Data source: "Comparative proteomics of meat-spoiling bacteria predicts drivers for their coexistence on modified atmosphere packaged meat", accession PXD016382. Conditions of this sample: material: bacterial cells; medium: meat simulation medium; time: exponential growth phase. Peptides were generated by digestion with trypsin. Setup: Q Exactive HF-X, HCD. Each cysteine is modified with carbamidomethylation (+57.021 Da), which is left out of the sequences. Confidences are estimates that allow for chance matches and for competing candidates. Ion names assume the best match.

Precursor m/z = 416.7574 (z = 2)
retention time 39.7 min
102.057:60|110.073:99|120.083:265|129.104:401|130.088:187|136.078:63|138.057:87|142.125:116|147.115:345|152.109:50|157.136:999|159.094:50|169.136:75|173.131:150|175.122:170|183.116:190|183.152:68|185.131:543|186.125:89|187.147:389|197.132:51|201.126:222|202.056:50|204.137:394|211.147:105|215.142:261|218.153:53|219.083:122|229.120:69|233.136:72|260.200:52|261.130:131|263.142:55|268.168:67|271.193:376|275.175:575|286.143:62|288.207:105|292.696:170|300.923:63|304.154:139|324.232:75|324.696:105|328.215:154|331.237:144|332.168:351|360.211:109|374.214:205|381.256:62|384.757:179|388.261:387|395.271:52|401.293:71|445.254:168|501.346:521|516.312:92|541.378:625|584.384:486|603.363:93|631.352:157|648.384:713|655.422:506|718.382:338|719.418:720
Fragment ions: {"y1 +K": 147.115, "y2 +G": 204.137, "y3 +A": 275.175, "y4 +L": 388.261, "y5 +L": 501.346, "y6 +M(+15.99)": 648.384, "y6^2": 324.696, "y7 +A": 719.418, "y7^2": 360.211, "b2 +LA": 185.131, "b3 +M(+15.99)": 332.168, "b4 +L": 445.254, "y1-18": 129.104, "y1-17": 130.088, "y2-18": 186.125, "y6-64": 584.384, "y6-17": 631.352, "y6-64^2": 292.696, "y7-64": 655.422, "y7-64^2": 328.215, "b3-64": 268.168, "b4-64": 381.256, "a2": 157.136, "p-64^2": 384.757, "internal AM(+15.99)": 219.083, "internal M(+15.99)L-28": 233.136, "internal M(+15.99)L": 261.130, "internal M(+15.99)LL": 374.214}
Sequence: LAM(+15.99)LLAGK
Confidence in the match: near certain
Alternative assignments: none in contention
Modifications: oxidation on M3; Elemental formula: C37H69N9O10S; Error: +13.7 ppm; Intensity explained: 64%; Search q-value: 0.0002; Measured neutral mass: 831.500 Da; Order not shown by the fragments: none